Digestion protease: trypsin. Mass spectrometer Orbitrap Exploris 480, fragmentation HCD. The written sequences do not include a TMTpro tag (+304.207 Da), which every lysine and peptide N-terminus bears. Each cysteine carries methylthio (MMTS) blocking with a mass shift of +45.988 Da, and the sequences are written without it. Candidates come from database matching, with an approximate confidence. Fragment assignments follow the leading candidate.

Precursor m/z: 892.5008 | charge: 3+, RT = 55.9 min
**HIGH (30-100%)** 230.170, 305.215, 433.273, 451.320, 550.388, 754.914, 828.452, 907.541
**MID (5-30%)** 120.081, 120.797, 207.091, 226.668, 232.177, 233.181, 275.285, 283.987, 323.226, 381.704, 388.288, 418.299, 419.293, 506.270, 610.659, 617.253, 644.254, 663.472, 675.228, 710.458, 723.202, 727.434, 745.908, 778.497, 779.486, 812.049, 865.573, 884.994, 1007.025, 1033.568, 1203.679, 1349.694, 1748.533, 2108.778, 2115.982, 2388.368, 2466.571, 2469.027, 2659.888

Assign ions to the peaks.
451.32 y1, 754.91 b8^2, 550.39 y2, 305.22 tag ion, 433.27 b1, 907.54 y5, 828.45 b9^2, 663.47 y3, 778.50 y4, 745.91 b8-H2O^2, 120.08 immonium F, 644.25 int. PSNTED, 884.99 b10^2, 865.57 b2, 1007.03 b12^2

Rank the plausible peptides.
QKPSNTEDFIEDIVK
Assignment confidence: very strong, 99%
Other candidates: -

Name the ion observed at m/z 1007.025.
m/z 1007.025 corresponds to b12^2, i.e. the first 12 residues (QKPSNTEDFIED), charge 2+.

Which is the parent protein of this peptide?
ATP-dependent DNA helicase Q1 (RECQL, P46063), residues 292 to 306.

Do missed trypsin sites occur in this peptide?
No missed sites.

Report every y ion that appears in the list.
y1, y2, y3, y4 and y5.